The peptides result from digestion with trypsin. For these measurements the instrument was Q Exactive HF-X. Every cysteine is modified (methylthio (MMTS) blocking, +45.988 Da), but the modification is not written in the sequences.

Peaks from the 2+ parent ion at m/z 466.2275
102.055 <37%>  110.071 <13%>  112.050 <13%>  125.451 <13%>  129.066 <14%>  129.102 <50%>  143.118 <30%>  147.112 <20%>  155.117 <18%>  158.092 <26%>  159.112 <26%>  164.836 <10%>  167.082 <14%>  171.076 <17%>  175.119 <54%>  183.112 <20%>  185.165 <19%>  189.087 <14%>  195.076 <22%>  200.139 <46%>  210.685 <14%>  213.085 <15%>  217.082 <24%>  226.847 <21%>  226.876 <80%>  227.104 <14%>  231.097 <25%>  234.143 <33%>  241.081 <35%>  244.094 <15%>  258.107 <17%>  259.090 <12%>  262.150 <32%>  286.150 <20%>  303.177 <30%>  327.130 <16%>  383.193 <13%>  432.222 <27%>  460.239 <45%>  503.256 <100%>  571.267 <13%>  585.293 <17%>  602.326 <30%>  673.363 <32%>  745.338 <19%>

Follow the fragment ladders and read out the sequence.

Converting the precursor at m/z 466.2275 (2+) to neutral mass gives 930.440 Da.

The y-ion series, read from the C-terminus, with a start of 19.018 (water plus a proton):
y1 175.119: +156.101 = R
y ion 303.177: +128.058 = maybe Q, or A + G; order not shown
y ion 432.222: +129.045 = E
y ion 503.256: +71.034 = A
y ion 602.326: +99.070 = V
y ion 673.363: +71.037 = A
Intact peptide (MH+) less the final y ion: 258.08 = perhaps E + E

Combined: [258.08]AVAE[128.058]R. These steps give only the mass of each gap.

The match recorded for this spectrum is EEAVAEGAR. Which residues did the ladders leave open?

- EE: calculated 258.085, observed 258.08
- GA: calculated 128.059, observed 128.058
Whole peptide: calculated 930.441 Da, measured 930.440.

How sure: almost certain, 99%
Marked peaks: a1 = 102.055, y1-NH3 = 158.092, y1 = 175.119, a2 = 231.097, b2-H2O = 241.081, int(AEG) = 258.107, b2 = 259.090, y3-NH3 = 286.150, y3 = 303.177, y4 = 432.222, y5 = 503.256, y6-NH3 = 585.293, y6 = 602.326, y7 = 673.363